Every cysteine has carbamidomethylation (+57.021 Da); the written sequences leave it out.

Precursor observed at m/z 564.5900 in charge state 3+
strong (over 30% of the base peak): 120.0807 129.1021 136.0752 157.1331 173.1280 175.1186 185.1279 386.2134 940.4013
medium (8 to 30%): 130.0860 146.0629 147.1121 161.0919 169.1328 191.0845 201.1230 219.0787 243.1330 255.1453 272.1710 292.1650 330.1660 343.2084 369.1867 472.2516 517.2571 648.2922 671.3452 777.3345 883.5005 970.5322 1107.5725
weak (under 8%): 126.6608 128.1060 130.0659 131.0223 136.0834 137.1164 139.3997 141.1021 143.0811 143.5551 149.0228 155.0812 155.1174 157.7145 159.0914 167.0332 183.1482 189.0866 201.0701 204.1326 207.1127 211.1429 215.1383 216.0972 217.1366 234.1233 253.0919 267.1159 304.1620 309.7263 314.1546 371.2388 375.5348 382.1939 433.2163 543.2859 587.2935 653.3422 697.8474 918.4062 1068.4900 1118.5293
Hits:
#1 MSIEYKYEMMPNR [0.98]
Modified residues: none
Monoisotopic mass: 1690.7517 Da
Precursor error: -2.1 ppm
Share of listed intensity explained: 32%
Neutral mass: 1690.748 Da
Assignments: 136.0752: Y immonium; 175.1186: y_1; 191.0845: a_2; 201.0701: b_2-H2O; 219.0787: b_2; 314.1546: b_3-H2O; 330.1660: internal-SIE; 369.1867: y_3-NH3; 386.2134: y_3; 517.2571: y_4; 648.2922: y_5; 777.3345: y_6; 940.4013: y_7; 1068.4900: y_8

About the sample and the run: The biological material was derived from Homo sapiens. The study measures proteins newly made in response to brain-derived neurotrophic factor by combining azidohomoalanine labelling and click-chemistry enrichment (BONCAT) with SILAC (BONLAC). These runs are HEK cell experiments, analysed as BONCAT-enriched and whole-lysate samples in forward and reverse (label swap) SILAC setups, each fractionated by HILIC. The sample: material: cultured cells; fraction: HILIC fraction 11. Protease for the digest: trypsin. The fragmentation method was HCD.